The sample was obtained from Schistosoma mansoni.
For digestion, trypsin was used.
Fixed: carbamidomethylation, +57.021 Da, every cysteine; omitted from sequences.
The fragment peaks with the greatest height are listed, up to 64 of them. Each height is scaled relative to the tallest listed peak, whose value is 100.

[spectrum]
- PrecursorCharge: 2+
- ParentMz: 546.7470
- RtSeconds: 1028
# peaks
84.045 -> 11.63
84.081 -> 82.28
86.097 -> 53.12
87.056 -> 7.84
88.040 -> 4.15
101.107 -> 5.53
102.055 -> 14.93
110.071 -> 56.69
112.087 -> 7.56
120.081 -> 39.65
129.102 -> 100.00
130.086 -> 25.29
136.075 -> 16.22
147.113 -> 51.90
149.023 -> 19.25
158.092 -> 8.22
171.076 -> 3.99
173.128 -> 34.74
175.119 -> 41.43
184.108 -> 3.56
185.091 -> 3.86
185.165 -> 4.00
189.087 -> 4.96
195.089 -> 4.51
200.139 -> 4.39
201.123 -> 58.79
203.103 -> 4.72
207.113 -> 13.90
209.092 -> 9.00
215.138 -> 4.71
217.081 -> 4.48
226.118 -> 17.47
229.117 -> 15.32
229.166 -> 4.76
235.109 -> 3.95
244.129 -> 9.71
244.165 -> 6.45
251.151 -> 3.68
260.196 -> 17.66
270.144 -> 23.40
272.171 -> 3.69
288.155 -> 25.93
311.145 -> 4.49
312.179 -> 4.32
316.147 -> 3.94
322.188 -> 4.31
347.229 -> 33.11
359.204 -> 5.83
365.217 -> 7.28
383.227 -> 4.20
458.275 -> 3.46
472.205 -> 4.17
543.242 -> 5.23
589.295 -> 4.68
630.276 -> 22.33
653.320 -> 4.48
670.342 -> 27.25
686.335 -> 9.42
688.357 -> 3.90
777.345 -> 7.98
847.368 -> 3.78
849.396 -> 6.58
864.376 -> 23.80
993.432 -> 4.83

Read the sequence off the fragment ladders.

Precursor at m/z 546.7470 and 2+, hence neutral mass 1091.479 Da.

Stepping through the y ions from the C-terminus, beginning from water plus a proton (19.018):
y1 175.119: +156.101 = R
y2 312.179: +137.060 = H
y3 472.205: +160.026 = C(+57.02)
y4 543.242: +71.037 = A
y5 630.276: +87.034 = S
y6 777.345: +147.069 = F
y7 864.376: +87.031 = S
y8 993.432: +129.056 = E
Last y -> MH+ (whole peptide): 99.05 = V

Start at 1.007 (a proton) and follow the b series from the N-terminus:
b2 229.117: +228.110 = a gap that may be D + L/I, or E + V, or M + P (this step gives no order)
b3 316.147: +87.030 = S

For the matched peptide, VESFSACHR, the calculated mass is 1091.482 Da.

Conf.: 0.99
Marked peaks: 84.045 is imm. E-H2O, 102.055 is imm. E, 110.071 is imm. H, 112.087 is imm. R-NH3, 120.081 is imm. F, 158.092 is y1-NH3, 175.119 is y1, 201.123 is a2, 229.117 is b2, 288.155 is a3, 312.179 is y2, 316.147 is b3, 472.205 is y3, 543.242 is y4, 630.276 is y5, 777.345 is y6, 847.368 is y7-NH3, 864.376 is y7, 993.432 is y8